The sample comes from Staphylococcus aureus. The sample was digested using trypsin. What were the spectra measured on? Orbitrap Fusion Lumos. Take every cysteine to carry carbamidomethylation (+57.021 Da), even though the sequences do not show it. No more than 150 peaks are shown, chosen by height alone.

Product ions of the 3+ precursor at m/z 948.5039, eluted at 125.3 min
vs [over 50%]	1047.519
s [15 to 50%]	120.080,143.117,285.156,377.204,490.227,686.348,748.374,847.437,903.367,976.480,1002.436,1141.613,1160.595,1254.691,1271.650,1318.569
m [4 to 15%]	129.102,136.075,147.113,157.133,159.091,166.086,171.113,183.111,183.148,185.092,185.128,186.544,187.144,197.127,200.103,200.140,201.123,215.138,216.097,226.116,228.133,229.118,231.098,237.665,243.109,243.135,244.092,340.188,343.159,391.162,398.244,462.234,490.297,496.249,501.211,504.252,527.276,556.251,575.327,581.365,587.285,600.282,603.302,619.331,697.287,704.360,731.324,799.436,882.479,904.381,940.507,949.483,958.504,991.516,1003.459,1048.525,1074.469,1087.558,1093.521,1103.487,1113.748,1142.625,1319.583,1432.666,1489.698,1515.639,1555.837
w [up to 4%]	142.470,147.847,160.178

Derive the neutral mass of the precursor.
In daltons, 2842.490, from (m/z − 1.00728) × 3.

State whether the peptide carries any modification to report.
None to report.

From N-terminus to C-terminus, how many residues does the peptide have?
It contains 25 residues.

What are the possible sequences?
GLNIEFKPLELTEAQLAEVEELTEK (prob. 99%)

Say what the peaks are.
F immonium: 120.080
y1-18: 129.102
a2: 143.117
y1: 147.113
internal LA-28: 157.133
b2: 171.113
internal LA: 185.128
internal LT-28: 187.144
internal LT-18: 197.127
internal AQ: 200.103
internal LN-28: 200.140
internal EV-28: 201.123
internal LT: 215.138
internal LN: 228.133
internal EV: 229.118
internal TE: 231.098
internal IE: 243.135
b3: 285.156
internal PLE: 340.188
y3: 377.204
b4: 398.244
y4: 490.297
b5: 527.276
y5: 619.331
y6: 748.374
y7: 847.437
b8-17: 882.479
y8: 976.480
y9: 1047.519
y9 iso1: 1048.525
b10: 1141.613
b10 iso1: 1142.625
y10: 1160.595
b11: 1254.691
y11-17: 1271.650
b14: 1555.837

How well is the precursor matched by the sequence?
The computed m/z is 948.5023; the error is therefore +1.7 ppm.